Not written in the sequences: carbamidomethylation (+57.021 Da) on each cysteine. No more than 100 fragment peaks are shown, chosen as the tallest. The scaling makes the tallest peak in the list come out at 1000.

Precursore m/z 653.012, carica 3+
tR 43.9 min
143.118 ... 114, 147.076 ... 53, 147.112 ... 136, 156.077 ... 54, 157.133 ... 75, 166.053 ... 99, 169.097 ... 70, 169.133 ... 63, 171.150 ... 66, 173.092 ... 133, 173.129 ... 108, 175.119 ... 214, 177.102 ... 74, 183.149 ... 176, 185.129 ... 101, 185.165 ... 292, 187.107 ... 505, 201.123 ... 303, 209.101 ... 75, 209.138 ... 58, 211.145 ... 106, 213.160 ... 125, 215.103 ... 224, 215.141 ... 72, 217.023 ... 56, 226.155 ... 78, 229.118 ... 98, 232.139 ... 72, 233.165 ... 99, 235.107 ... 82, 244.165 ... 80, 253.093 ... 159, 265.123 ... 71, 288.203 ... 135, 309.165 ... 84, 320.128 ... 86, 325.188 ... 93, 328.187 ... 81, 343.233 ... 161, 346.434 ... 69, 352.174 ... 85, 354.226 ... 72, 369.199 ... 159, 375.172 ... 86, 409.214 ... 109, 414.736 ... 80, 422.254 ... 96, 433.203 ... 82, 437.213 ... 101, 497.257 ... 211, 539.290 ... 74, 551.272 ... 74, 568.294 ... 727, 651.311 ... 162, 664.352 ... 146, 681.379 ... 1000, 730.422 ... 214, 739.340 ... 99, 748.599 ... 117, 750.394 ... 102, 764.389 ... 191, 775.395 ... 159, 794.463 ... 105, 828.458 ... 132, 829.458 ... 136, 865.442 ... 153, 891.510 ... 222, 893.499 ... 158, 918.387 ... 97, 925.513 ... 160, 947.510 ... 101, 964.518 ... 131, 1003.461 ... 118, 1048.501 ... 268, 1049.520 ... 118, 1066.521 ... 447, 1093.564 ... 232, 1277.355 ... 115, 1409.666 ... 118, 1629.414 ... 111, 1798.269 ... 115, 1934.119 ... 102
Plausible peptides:
- DVLADHITSNPLLAQHGR: almost certain
PTMs: none
Explained intensity: 53%
Cleavages seen: 13 of 17
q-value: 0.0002
Protein: PCI domain-containing protein (MMYC01_203993, A0A175W5Q3)
Organism: Madurella mycetomatis
Measured neutral mass: 1956.014 Da
Peak assignments: 157.133: int LA-CO, 175.119: y1, 183.149: int PL-CO, 185.129: int LA, 185.165: int VL-CO, 187.107: a2, 211.145: int PL, 213.160: int VL, 215.103: b2, 215.141: int IT, 232.139: y2, 253.093: int DH, 325.188: int NPL, 328.187: b3, 352.174: y3-NH3, 369.199: y3, 437.213: int LADH, 497.257: y4, 551.272: y5-NH3, 568.294: y5, 651.311: b6, 664.352: y6-NH3, 681.379: y6, 764.389: b7, 794.463: y7, 865.442: b8, 891.510: y8, 1048.501: b10-H2O, 1066.521: b10

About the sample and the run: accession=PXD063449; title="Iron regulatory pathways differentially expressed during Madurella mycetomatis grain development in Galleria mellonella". organism=Madurella mycetomatis. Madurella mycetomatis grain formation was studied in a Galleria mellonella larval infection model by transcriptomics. Mycelia grown 7 days in iron-deplete medium, ground in liquid nitrogen, SDS lysis, FASP tryptic digest; 250 ng peptides on Dionex RSLCnano with Q Exactive, 2 h 13 min gradient, Top15 DDA; Proteome Discoverer search. Digested with trypsin. MS2 spectra: HCD, acquired on Q Exactive.